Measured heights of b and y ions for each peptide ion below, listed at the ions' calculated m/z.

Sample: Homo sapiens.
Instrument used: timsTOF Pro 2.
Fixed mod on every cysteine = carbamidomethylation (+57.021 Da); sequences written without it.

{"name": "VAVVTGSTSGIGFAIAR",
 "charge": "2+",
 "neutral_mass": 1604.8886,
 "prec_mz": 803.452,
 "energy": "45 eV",
 "ms2": [[270.181, 46, "b3"], [359.240, 95, "y3"], [527.319, 79, "b6"], [577.346, 72, "y5"], [614.351, 75, "b7"], [634.367, 68, "y6"], [715.398, 52, "b8"], [747.451, 72, "y7"], [804.473, 66, "y8"], [859.452, 49, "b10"], [891.505, 59, "y9"], [992.552, 69, "y10"], [1029.557, 20, "b12"], [1079.584, 67, "y11"], [1136.606, 100, "y12"], [1237.654, 43, "y13"], [1336.722, 47, "y14"]]}

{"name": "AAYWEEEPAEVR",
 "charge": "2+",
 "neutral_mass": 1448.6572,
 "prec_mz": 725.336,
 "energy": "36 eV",
 "ms2": [[571.320, 100, "y5"], [829.405, 47, "y7"], [879.352, 61, "b7"], [958.448, 44, "y8"], [1144.527, 54, "y9"]]}

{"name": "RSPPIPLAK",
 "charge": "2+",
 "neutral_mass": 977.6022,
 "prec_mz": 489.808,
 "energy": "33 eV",
 "ms2": [[218.150, 37, "y2"], [244.140, 39, "b2"], [428.287, 56, "y4"], [438.246, 35, "b4"], [551.330, 100, "b5"], [735.476, 19, "y7"], [761.467, 45, "b7"], [832.504, 26, "b8"]]}

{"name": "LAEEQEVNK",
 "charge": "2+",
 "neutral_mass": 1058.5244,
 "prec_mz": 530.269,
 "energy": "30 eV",
 "ms2": [[360.224, 80, "y3"], [489.267, 73, "y4"], [571.272, 55, "b5"], [617.325, 47, "y5"], [700.315, 71, "b6"], [746.368, 94, "y6"], [799.383, 73, "b7"], [875.411, 98, "y7"], [913.426, 90, "b8"], [946.448, 100, "y8"]]}

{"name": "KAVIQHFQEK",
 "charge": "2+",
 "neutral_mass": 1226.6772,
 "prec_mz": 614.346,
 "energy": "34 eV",
 "ms2": [[412.292, 73, "b4"], [688.341, 37, "y5"], [816.400, 63, "y6"], [929.484, 67, "y7"], [952.536, 100, "b8"], [1028.552, 94, "y8"], [1081.579, 49, "b9"]]}